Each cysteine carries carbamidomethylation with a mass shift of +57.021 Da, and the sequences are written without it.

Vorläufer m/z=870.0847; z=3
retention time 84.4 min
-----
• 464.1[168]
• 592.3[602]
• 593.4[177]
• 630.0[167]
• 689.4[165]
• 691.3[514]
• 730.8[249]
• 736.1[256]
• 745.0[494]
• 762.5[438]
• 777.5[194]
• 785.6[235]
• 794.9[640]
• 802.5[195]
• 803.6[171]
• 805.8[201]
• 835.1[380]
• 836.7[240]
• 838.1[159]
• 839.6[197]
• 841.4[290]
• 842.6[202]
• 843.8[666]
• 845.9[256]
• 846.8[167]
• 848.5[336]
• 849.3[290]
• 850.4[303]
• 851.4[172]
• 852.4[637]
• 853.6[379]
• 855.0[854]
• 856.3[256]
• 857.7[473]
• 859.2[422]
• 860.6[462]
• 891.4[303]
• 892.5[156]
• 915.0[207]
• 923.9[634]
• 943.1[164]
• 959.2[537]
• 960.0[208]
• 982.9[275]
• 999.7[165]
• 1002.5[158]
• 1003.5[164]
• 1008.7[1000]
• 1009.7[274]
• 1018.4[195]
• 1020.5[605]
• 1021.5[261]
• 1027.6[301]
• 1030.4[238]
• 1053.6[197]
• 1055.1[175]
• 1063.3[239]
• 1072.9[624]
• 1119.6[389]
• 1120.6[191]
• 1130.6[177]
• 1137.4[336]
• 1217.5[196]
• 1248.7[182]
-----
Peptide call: KKMDADLSQLQTEVEEAVQECR selected as M+1
How sure: toss-up
Runners-up: KKMDADLSQLQ[+0.9840]TEVEEAVQECR - long shot; KKMDADLSQ[+0.9840]LQTEVEEAVQECR - long shot
Species: Mus musculus | Neutral mass: 2607.232 Da (M+1 peak)
Fragment ions (top candidate): 1008.7 = b18++; 794.9 = b14++; 923.9 = b16++; 1072.9 = b19++; 1020.5 = y8; 592.3 = y4; 959.2 = b17++; 691.3 = y5; 745.0 = b13++; 762.5 = y6; 859.2 = b15++; 1119.6 = y9; 1137.4 = b20++; 891.4 = y7; 1021.5 = y8 iso1; 736.1 = b13-H2O++; 802.5 = b7; 1120.6 = y9 iso1; 1248.7 = y10; 593.4 = y4 iso1; 1130.6 = b10; 464.1 = y3; 630.0 = b11++; 689.4 = b6; 999.7 = b18-H2O++; 1003.5 = y8-NH3; 1002.5 = y8-H2O; 892.5 = y7 iso1

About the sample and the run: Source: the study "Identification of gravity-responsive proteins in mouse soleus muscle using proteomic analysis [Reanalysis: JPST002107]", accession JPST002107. The sample under study is from Mus musculus. Enzymatic digestion was performed using trypsin. Measured on LTQ Orbitrap Elite (CID). MS2 resolution: low (0.5 m/z tolerance).